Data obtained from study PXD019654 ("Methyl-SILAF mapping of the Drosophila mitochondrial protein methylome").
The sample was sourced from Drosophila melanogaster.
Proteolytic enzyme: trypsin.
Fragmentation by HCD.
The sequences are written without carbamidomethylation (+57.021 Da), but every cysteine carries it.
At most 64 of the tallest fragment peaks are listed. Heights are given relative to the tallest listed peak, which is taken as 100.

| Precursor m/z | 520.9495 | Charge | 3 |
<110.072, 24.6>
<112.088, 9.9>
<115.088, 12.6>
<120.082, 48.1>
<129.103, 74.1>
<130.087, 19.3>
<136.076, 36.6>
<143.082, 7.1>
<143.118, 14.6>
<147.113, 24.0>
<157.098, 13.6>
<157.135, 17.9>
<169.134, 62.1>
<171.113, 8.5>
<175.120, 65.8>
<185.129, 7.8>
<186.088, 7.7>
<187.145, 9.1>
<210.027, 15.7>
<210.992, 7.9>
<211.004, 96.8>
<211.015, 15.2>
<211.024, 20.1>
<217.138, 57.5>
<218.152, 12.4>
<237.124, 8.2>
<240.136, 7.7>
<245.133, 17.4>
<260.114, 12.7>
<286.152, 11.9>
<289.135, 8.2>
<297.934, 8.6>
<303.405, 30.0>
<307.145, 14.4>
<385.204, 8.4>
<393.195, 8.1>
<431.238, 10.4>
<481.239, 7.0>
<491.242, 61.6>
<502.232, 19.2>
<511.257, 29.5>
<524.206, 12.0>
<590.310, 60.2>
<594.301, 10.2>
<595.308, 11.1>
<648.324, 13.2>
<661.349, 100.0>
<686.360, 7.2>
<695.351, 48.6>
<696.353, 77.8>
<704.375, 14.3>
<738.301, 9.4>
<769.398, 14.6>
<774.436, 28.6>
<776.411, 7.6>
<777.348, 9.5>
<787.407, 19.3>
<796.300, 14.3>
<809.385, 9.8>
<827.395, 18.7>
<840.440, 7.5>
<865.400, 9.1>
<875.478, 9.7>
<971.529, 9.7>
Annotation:
175.120  y1 +R
491.242  y4 +GQM
590.310  y5 +V
661.349  y6 +A
774.436  y7 +I
875.478  y8 +T
686.360  b6
787.407  b7 +T
971.529  b9 +IA
289.135  y2-NH3
769.398  b7-H2O
385.204  b7-H2O^2
112.088  Imm-R-NH3
Top hit: RKDQSATIAVGQMR
P(correct): 0.90
PTMs: none
Elemental formula: C63H113N23O21S
Mass error: +4.1 ppm
Explained intensity: 27%
Bond coverage: 6 of 13
Protein's organism: Drosophila melanogaster
Observed mass: 1559.827 Da